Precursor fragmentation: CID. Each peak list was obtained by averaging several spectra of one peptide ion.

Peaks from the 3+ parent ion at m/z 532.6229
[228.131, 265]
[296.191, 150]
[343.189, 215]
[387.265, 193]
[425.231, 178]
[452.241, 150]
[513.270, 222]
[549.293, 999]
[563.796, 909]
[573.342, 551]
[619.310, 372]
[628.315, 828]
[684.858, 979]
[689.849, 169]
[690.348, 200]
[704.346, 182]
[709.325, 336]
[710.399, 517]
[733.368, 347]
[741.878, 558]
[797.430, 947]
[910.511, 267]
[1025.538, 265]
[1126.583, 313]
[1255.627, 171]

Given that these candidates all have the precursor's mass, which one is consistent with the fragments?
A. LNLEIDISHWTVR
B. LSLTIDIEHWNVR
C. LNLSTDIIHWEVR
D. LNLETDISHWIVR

D
b and y ions with a match: 7 for A, 1 for B, 5 for C and 14 for D.

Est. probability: 99%
Interpreted peaks: 387.27 y3 +IVR | 573.34 y4 +W | 710.40 y5 +H | 797.43 y6 +S | 910.51 y7 +I | 1025.54 y8 +D | 513.27 y8++ | 1126.58 y9 +T | 563.80 y9++ | 1255.63 y10 +E | 628.32 y10++ | 684.86 y11++ +L | 741.88 y12++ +N | 228.13 b2 +LN | 619.31 y10-H2O++ | 733.37 y12-NH3++ | 452.24 b4-H2O